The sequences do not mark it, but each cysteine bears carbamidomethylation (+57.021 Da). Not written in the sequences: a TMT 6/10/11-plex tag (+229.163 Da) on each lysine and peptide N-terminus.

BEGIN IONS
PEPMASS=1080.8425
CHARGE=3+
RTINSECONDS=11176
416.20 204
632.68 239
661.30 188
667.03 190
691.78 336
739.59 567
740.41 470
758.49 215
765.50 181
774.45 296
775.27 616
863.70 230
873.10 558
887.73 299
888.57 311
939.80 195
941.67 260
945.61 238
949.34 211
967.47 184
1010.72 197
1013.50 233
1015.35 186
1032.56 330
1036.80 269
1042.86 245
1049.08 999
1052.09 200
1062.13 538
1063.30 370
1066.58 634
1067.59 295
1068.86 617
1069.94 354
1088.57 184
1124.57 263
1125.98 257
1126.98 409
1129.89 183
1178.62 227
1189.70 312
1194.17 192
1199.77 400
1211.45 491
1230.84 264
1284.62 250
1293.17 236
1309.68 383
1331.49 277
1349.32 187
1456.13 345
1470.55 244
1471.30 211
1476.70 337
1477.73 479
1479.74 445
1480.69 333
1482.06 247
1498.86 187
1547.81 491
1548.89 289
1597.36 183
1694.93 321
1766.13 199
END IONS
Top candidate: AEAESGLGS[Phospho]PTSTPVAPEALSSEMSELGAR
Confidence in the match: 50%
Other possibilities: AEAES[Phospho]GLGSPTSTPVAPEALSSEMSELGAR, probability 20%; AEAESGLGSPTST[Phospho]PVAPEALSSEMSELGAR, probability 10%; AEAESGLGSPTS[Phospho]TPVAPEALSSEMSELGAR, probability 5%
The site of the modification is ambiguous.
Precursor neutral mass: 3239.506 Da
Fragment assignments for the leading candidate:
416.20  y4
1066.58  y10
1476.70  y14
1547.81  y15
1470.55  y29++
887.73  b7
1309.68  b11
765.50  y15-H2O++
863.70  y17-H2O++
1013.50  b9-H3PO4
1479.74  b13-H2O
1230.84  b23-H2O++
774.45  b6 or y15++
1067.59  y10 isotope
1480.69  b13-H2O isotope
1548.89  y15 isotope

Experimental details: Taxonomy: Mus musculus. Experimental condition: material: striatum; treatment: L-DOPA; extract: phosphopeptide enrichment (Fe-NTA). Cleavage enzyme: trypsin. Mass spectrometer Orbitrap Fusion, fragmentation CID. Fragment m/z values are accurate only to about 0.5.